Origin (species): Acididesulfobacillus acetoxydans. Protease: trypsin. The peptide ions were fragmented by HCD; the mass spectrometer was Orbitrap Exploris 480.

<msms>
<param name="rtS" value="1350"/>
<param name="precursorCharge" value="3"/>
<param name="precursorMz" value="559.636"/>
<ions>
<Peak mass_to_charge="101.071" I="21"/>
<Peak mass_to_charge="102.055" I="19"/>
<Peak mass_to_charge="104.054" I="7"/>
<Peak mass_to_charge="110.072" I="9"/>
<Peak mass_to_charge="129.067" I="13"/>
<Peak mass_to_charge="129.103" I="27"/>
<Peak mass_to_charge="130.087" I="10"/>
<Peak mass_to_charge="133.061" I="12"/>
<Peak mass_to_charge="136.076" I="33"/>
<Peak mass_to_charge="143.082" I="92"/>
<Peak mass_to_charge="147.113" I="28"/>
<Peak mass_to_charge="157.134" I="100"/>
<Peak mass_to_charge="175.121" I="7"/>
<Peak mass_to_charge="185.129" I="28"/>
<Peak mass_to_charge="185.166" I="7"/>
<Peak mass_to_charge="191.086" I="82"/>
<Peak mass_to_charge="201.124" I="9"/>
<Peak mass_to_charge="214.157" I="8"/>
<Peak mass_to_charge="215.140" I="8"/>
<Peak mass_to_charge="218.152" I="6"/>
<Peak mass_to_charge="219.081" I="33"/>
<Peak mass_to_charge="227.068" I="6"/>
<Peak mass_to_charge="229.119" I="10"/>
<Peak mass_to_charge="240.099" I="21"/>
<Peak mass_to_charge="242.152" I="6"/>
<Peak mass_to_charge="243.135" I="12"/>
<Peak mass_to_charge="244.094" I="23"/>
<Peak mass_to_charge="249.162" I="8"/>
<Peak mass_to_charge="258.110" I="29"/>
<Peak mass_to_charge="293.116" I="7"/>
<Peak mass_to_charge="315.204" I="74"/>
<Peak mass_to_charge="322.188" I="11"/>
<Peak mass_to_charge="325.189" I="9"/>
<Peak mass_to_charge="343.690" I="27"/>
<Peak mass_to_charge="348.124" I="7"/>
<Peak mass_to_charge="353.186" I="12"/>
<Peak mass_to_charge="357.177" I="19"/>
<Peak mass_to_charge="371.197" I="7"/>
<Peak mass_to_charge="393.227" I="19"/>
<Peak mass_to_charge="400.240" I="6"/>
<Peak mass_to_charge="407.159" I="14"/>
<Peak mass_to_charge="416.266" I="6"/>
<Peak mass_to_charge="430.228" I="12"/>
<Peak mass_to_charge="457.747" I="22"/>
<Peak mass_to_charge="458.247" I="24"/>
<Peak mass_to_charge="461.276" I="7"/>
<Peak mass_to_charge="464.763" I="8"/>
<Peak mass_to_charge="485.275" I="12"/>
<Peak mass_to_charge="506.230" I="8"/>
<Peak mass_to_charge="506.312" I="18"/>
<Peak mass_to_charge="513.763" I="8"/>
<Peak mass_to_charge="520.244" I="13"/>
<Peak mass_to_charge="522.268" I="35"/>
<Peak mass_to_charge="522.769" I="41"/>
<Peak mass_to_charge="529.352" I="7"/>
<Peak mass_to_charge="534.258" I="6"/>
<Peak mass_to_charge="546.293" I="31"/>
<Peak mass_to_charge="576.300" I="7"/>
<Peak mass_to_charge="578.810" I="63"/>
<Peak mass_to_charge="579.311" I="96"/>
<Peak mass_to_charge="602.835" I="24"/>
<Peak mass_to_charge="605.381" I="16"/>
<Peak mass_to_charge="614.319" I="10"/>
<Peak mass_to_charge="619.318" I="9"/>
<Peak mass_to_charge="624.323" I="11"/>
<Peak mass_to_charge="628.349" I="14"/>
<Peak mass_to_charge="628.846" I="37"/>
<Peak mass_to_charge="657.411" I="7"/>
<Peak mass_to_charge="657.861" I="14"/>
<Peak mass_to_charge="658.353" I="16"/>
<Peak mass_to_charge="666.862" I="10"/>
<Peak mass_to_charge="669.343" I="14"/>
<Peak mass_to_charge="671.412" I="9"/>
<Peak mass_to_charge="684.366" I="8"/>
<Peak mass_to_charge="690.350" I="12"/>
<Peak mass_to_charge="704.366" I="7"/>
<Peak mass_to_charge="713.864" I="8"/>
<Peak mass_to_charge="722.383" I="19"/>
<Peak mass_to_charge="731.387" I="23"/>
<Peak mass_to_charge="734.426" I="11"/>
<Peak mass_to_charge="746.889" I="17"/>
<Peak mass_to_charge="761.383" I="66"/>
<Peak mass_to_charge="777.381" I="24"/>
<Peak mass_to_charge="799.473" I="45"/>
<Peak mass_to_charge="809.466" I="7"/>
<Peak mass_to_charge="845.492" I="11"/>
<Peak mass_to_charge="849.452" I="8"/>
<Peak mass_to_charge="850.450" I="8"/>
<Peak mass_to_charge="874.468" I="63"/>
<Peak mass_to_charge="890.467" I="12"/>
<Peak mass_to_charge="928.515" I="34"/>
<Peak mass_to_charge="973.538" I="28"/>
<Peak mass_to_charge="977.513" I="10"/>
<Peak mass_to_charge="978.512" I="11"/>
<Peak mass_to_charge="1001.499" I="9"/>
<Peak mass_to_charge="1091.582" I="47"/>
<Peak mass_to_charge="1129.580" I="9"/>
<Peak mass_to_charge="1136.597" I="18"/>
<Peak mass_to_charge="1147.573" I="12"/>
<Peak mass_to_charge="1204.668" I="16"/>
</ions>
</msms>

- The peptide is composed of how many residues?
  It contains 15 residues.

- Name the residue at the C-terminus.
  Lysine (K)

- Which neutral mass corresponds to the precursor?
  1675.886 Da = 3 × (m/z − 1.00728).

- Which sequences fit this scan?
  AILDQYVIGQDDAKK
How sure: very strong

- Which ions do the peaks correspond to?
  101.071 (Imm-Q) | 129.103 (y1-H2O) | 130.087 (y1-NH3) | 136.076 (Imm-Y) | 147.113 (y1) | 157.134 (a2) | 185.129 (b2) | 357.177 (LDQ internal) | 407.159 (DQY internal) | 461.276 (y4) | 506.230 (DQYV internal) | 520.244 (LDQY internal) | 576.300 (y5) | 624.323 (y11-NH3^2+) | 690.350 (y12^2+) | 704.366 (b6) | 746.889 (y13^2+) | 761.383 (y7) | 874.468 (y8) | 973.538 (b9) | 1136.597 (y10)
Further peaks fit a co-eluting peptide: SMEQIYEGAIKDPAK, 3+, precursor 560.62. Ions: 218.152 (y2) | 219.081 (b2) | 315.204 (y3) | 348.124 (b3) | 671.412 (y6) | 799.473 (y8) | 928.515 (y9) | 1091.582 (y10) | 1204.668 (y11)